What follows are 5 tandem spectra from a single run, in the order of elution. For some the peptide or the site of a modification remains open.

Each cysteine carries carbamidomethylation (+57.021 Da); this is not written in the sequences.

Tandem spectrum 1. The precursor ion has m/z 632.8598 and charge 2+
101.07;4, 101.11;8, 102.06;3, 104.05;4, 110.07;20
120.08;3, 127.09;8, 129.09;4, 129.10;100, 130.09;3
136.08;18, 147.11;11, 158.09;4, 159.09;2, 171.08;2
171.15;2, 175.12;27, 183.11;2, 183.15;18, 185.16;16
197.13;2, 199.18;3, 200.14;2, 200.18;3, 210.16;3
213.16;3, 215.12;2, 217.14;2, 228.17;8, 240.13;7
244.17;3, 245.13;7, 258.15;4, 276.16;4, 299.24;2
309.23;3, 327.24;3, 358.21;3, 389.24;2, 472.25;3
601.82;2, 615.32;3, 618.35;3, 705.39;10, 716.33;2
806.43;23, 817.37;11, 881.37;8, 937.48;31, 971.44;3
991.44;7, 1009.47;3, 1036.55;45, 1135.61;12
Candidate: KVVMTSSSVAVR picked at isotope +1
Estimated confidence: very strong, 99%
Modifications: none; Intensity explained: 41%; Order not fixed by the main ion series: S7-V11
What each peak is:
101.07;4 <none>, 101.11;8 <a(1)>, 102.06;3 <none>, 104.05;4 <immonium M>, 110.07;20 <none>
120.08;3 <none>, 127.09;8 <none>, 129.09;4 <none>, 129.10;100 <none>, 130.09;3 <none>
136.08;18 <none>, 147.11;11 <none>, 158.09;4 <y(1)-NH3>, 159.09;2 <none>, 171.08;2 <none>
171.15;2 <none>, 175.12;27 <y(1)>, 183.11;2 <none>, 183.15;18 <none>, 185.16;16 <none>
197.13;2 <none>, 199.18;3 <none>, 200.14;2 <none>, 200.18;3 <a(2)>, 210.16;3 <b(2)-H2O>
213.16;3 <none>, 215.12;2 <none>, 217.14;2 <none>, 228.17;8 <b(2)>, 240.13;7 <internal SVA-H2O>
244.17;3 <none>, 245.13;7 <none>, 258.15;4 <internal SVA>, 276.16;4 <none>, 299.24;2 <a(3)>
309.23;3 <b(3)-H2O>, 327.24;3 <b(3)>, 358.21;3 <none>, 389.24;2 <none>, 472.25;3 <none>
601.82;2 <none>, 615.32;3 <none>, 618.35;3 <y(6)>, 705.39;10 <y(7)>, 716.33;2 <none>
806.43;23 <y(8)>, 817.37;11 <none>, 881.37;8 <none>, 937.48;31 <y(9)>, 971.44;3 <none>
991.44;7 <none>, 1009.47;3 <none>, 1036.55;45 <y(10)>, 1135.61;12 <y(11)>

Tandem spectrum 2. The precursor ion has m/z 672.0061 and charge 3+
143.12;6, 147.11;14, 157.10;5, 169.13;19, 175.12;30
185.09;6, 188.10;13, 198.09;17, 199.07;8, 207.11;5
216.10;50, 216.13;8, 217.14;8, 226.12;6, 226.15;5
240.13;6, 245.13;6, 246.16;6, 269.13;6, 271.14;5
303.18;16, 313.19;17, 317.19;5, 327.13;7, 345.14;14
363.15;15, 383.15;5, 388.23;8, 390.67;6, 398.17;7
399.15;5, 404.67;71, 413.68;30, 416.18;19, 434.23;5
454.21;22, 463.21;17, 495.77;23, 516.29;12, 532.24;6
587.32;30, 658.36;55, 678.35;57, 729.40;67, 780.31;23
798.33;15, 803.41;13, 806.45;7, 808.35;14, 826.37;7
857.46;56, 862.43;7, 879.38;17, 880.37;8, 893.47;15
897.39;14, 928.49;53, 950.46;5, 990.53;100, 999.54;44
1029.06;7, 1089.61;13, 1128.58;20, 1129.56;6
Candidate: M[Oxidation]ATHT[Dehydrated]QGTVVPSKPFSAEK
Estimated confidence: very weak, 35%
Alternatives: M[Oxidation]AT[Dehydrated]HTQGTVVPSKPFSAEK, very weak, 30%; M[Oxidation]ATHTQGT[Dehydrated]VVPSKPFSAEK, very weak, 20%
What each peak is, assuming the first:
143.12;6 <none>, 147.11;14 <y(1)>, 157.10;5 <none>, 169.13;19 <none>, 175.12;30 <none>
185.09;6 <none>, 188.10;13 <none>, 198.09;17 <none>, 199.07;8 <none>, 207.11;5 <none>
216.10;50 <none>, 216.13;8 <none>, 217.14;8 <none>, 226.12;6 <none>, 226.15;5 <none>
240.13;6 <none>, 245.13;6 <none>, 246.16;6 <none>, 269.13;6 <internal T[Dehydrated]QG>, 271.14;5 <none>
303.18;16 <none>, 313.19;17 <internal PSK>, 317.19;5 <none>, 327.13;7 <none>, 345.14;14 <none>
363.15;15 <b(7)++>, 383.15;5 <none>, 388.23;8 <none>, 390.67;6 <none>, 398.17;7 <none>
399.15;5 <none>, 404.67;71 <b(8)-H2O++>, 413.68;30 <b(8)++>, 416.18;19 <none>, 434.23;5 <y(4)>
454.21;22 <b(9)-H2O++>, 463.21;17 <b(9)++>, 495.77;23 <y(9)++>, 516.29;12 <none>, 532.24;6 <internal PFSAE>
587.32;30 <none>, 658.36;55 <none>, 678.35;57 <y(6)>, 729.40;67 <y(14)-NH3++>, 780.31;23 <none>
798.33;15 <none>, 803.41;13 <none>, 806.45;7 <y(7)>, 808.35;14 <b(8)-H2O>, 826.37;7 <b(8)>
857.46;56 <none>, 862.43;7 <none>, 879.38;17 <none>, 880.37;8 <none>, 893.47;15 <y(8)>
897.39;14 <none>, 928.49;53 <none>, 950.46;5 <none>, 990.53;100 <y(9)>, 999.54;44 <none>
1029.06;7 <none>, 1089.61;13 <y(10)>, 1128.58;20 <none>, 1129.56;6 <none>

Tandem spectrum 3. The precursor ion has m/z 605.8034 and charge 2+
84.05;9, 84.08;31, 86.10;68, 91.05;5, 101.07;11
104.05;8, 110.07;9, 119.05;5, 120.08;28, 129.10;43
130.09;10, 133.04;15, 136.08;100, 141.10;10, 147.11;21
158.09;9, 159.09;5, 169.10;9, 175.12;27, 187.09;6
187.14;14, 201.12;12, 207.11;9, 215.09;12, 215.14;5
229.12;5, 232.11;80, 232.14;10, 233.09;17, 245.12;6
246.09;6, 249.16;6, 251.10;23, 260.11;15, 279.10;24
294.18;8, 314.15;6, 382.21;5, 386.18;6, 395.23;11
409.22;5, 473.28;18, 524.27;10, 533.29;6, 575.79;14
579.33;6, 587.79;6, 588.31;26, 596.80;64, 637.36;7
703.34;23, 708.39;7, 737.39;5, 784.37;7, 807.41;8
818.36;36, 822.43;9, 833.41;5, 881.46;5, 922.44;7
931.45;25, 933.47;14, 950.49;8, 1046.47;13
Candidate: CVQNAIETFK picked at isotope +1
Estimated confidence: very strong, 99%
Modifications: only the fixed ones; Intensity explained: 47%; Order not fixed by the main ion series: C1-V2
What each peak is:
84.05;9 <immonium E-H2O>, 84.08;31 <immonium K-NH3>, 86.10;68 <immonium L/I>, 91.05;5 <none>, 101.07;11 <immonium Q>
104.05;8 <none>, 110.07;9 <none>, 119.05;5 <none>, 120.08;28 <immonium F>, 129.10;43 <y(1)-H2O>
130.09;10 <y(1)-NH3>, 133.04;15 <a(1)>, 136.08;100 <none>, 141.10;10 <none>, 147.11;21 <y(1)>
158.09;9 <none>, 159.09;5 <none>, 169.10;9 <none>, 175.12;27 <none>, 187.09;6 <none>
187.14;14 <none>, 201.12;12 <none>, 207.11;9 <none>, 215.09;12 <none>, 215.14;5 <none>
229.12;5 <none>, 232.11;80 <a(2)>, 232.14;10 <none>, 233.09;17 <none>, 245.12;6 <none>
246.09;6 <none>, 249.16;6 <none>, 251.10;23 <none>, 260.11;15 <b(2)>, 279.10;24 <none>
294.18;8 <y(2)>, 314.15;6 <internal QNA>, 382.21;5 <none>, 386.18;6 <none>, 395.23;11 <y(3)>
409.22;5 <none>, 473.28;18 <none>, 524.27;10 <y(4)>, 533.29;6 <none>, 575.79;14 <none>
579.33;6 <none>, 587.79;6 <none>, 588.31;26 <none>, 596.80;64 <precursor-NH3++>, 637.36;7 <y(5)>
703.34;23 <none>, 708.39;7 <y(6)>, 737.39;5 <none>, 784.37;7 <none>, 807.41;8 <none>
818.36;36 <none>, 822.43;9 <y(7)>, 833.41;5 <none>, 881.46;5 <none>, 922.44;7 <none>
931.45;25 <none>, 933.47;14 <y(8)-NH3>, 950.49;8 <y(8)>, 1046.47;13 <b(9)-NH3>

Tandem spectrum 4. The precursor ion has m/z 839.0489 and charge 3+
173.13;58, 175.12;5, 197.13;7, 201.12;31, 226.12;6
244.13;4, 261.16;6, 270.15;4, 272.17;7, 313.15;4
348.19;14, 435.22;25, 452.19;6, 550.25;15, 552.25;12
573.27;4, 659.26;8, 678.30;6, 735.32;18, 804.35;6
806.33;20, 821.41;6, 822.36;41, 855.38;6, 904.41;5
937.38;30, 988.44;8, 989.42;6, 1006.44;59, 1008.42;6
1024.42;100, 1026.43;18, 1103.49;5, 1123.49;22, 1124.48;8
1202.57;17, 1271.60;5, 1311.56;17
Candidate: SLFGENDKDPVSTVSDSGQDSSNK picked at isotope +2
Estimated confidence: very strong, 99%
Modifications: none; Intensity explained: 82%; Order not fixed by the main ion series: S1-L2, G4-D9, S12-T13, N23-K24
What each peak is:
173.13;58 <a(2)>, 175.12;5 <none>, 197.13;7 <internal PV>, 201.12;31 <b(2)>, 226.12;6 <none>
244.13;4 <y(2)-NH3>, 261.16;6 <y(2)>, 270.15;4 <none>, 272.17;7 <none>, 313.15;4 <none>
348.19;14 <b(3)>, 435.22;25 <y(4)>, 452.19;6 <none>, 550.25;15 <y(5)>, 552.25;12 <b(10)++>
573.27;4 <none>, 659.26;8 <none>, 678.30;6 <y(6)>, 735.32;18 <y(7)>, 804.35;6 <y(8)-H2O>
806.33;20 <none>, 821.41;6 <none>, 822.36;41 <y(8)>, 855.38;6 <none>, 904.41;5 <none>
937.38;30 <y(9)>, 988.44;8 <b(9)-H2O>, 989.42;6 <b(9)-NH3>, 1006.44;59 <b(9)>, 1008.42;6 <none>
1024.42;100 <y(10)>, 1026.43;18 <none>, 1103.49;5 <b(10)>, 1123.49;22 <y(11)>, 1124.48;8 <none>
1202.57;17 <b(11)>, 1271.60;5 <b(12)-H2O>, 1311.56;17 <y(13)>

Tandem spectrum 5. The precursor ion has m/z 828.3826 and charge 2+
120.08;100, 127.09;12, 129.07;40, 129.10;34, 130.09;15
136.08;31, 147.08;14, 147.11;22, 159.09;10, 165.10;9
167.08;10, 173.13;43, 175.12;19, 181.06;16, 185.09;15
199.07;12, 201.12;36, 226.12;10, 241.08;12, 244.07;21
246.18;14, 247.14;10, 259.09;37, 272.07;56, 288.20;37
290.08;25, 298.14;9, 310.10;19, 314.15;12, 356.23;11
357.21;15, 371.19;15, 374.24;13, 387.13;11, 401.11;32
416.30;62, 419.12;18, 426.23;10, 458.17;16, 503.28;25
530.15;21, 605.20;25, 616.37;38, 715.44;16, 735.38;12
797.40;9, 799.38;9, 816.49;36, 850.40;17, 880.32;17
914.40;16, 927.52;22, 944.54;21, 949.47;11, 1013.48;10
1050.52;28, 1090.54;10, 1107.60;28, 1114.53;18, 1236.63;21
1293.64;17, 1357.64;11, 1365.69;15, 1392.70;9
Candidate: ECEEYQTVLEQVK picked at isotope +1
Estimated confidence: very strong, 99%
Modifications: only the fixed ones; Intensity explained: 38%; Order not fixed by the main ion series: E1-C2
What each peak is:
120.08;100 <none>, 127.09;12 <none>, 129.07;40 <none>, 129.10;34 <y(1)-H2O>, 130.09;15 <y(1)-NH3>
136.08;31 <immonium Y>, 147.08;14 <none>, 147.11;22 <y(1)>, 159.09;10 <none>, 165.10;9 <none>
167.08;10 <none>, 173.13;43 <none>, 175.12;19 <none>, 181.06;16 <none>, 185.09;15 <none>
199.07;12 <none>, 201.12;36 <none>, 226.12;10 <none>, 241.08;12 <none>, 244.07;21 <none>
246.18;14 <y(2)>, 247.14;10 <none>, 259.09;37 <none>, 272.07;56 <b(2)-H2O>, 288.20;37 <none>
290.08;25 <b(2)>, 298.14;9 <none>, 310.10;19 <none>, 314.15;12 <none>, 356.23;11 <y(3)-H2O>
357.21;15 <y(3)-NH3>, 371.19;15 <internal LEQ>, 374.24;13 <y(3)>, 387.13;11 <none>, 401.11;32 <b(3)-H2O>
416.30;62 <none>, 419.12;18 <b(3)>, 426.23;10 <none>, 458.17;16 <none>, 503.28;25 <y(4)>
530.15;21 <b(4)-H2O>, 605.20;25 <none>, 616.37;38 <y(5)>, 715.44;16 <y(6)>, 735.38;12 <none>
797.40;9 <none>, 799.38;9 <none>, 816.49;36 <y(7)>, 850.40;17 <none>, 880.32;17 <none>
914.40;16 <none>, 927.52;22 <y(8)-NH3>, 944.54;21 <y(8)>, 949.47;11 <none>, 1013.48;10 <none>
1050.52;28 <none>, 1090.54;10 <none>, 1107.60;28 <y(9)>, 1114.53;18 <none>, 1236.63;21 <none>
1293.64;17 <none>, 1357.64;11 <none>, 1365.69;15 <y(11)>, 1392.70;9 <none>

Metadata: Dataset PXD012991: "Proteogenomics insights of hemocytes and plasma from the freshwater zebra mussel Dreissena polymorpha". Sample source (organism): Dreissena polymorpha. The proteins were cleaved with trypsin. Instrument of acquisition: Q Exactive.